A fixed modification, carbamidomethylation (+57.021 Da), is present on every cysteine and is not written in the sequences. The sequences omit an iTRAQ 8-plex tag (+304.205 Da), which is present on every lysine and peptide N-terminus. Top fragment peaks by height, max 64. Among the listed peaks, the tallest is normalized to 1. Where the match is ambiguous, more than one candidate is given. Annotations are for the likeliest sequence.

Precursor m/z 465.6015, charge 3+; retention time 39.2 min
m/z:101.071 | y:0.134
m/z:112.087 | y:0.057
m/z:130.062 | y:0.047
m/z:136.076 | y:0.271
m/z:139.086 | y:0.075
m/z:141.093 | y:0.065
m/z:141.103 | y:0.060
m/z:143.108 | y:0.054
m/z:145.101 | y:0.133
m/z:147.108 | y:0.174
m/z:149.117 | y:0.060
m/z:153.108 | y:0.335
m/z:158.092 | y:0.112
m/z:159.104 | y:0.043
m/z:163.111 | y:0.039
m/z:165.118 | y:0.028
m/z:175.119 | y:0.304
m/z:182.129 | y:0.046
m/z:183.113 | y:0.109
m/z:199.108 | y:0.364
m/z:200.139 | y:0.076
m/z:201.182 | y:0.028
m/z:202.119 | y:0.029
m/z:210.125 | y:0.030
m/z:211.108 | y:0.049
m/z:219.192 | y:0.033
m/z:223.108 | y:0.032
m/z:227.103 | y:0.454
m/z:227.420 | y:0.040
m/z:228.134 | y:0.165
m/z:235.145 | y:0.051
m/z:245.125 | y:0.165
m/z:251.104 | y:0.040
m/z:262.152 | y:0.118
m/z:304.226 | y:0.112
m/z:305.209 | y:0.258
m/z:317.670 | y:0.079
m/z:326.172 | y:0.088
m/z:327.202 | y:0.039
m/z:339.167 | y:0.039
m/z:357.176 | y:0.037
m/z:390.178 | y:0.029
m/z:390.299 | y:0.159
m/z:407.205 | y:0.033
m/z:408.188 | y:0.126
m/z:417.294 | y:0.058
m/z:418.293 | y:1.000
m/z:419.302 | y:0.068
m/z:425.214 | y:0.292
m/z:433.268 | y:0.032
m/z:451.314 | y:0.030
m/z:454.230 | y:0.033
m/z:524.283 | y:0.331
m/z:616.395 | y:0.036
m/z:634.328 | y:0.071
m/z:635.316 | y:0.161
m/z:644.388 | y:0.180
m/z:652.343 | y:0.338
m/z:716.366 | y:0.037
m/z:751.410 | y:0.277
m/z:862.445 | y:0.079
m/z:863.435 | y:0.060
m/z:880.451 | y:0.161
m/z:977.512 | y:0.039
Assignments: 175.119 is y1 +R, 262.152 is y2 +S, 425.214 is y3 +Y, 524.283 is y4 +V, 652.343 is y5 +Q, 751.410 is y6 +V, 880.451 is y7 +E, 977.512 is y8 +P, 418.293 is b1 +I, 644.388 is b3 +PE, 158.092 is y1-17, 245.125 is y2-17, 407.205 is y3-18, 408.188 is y3-17, 634.328 is y5-18, 635.316 is y5-17, 317.670 is y5-18^2+, 862.445 is y7-18, 863.435 is y7-17, 390.299 is a1, 616.395 is a3, 199.108 is internal PE-28, 200.139 is internal VQ-28, 223.108 is internal YS-28, 227.103 is internal PE, 228.134 is internal VQ, 251.104 is internal YS, 326.172 is internal PEV, 327.202 is internal VQV, 339.167 is internal EVQ-18, 357.176 is internal EVQ, 454.230 is internal PEVQ, 716.366 is internal PEVQVY, 101.071 is imm. Q, 112.087 is imm. R-17, 136.076 is imm. Y
ID: IPEVQVYSR, probability 99%
Formula: C56[13C]7H103N16[15N]O18 | Calculated monoisotopic mass: 1393.7872 Da | Explained intensity: 74% | Cleavages seen: 8 of 8 | Order not shown by the fragments: none

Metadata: The sample is from Capra hircus. Sample details: strain: Anhui white goat; material: ovary; itraq mix: prepubertal and pubertal ovaries. The protein sample was treated with trypsin for digestion. Mass spectrometer used: Q Exactive HF.